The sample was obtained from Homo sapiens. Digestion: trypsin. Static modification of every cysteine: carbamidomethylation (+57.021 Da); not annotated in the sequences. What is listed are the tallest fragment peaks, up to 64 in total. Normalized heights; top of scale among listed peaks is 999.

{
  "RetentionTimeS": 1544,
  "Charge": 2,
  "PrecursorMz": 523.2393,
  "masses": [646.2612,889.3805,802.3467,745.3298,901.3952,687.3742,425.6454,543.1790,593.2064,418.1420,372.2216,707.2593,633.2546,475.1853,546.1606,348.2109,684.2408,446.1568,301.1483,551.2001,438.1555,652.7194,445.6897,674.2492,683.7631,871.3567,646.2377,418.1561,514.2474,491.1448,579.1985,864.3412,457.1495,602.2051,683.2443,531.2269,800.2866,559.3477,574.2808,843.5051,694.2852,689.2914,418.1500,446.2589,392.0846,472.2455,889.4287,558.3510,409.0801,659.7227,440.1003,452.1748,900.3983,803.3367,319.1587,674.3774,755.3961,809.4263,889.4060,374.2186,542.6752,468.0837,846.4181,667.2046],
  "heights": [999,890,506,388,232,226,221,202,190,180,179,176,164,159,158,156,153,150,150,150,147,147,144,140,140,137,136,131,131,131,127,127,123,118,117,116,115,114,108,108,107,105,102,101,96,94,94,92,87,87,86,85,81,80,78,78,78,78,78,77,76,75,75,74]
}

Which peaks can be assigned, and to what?
418.1500: y2 +Y[+79.9663]R, 531.2269: y3 +L, 646.2612: y4 +D, 745.3298: y5 +V, 802.3467: y6 +G, 889.3805: y7 +S, 301.1483: b4, 871.3567: b8

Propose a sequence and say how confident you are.
GVSGVDLY[+79.9663]R
Assignment confidence: confident, 99%
Next best: nothing close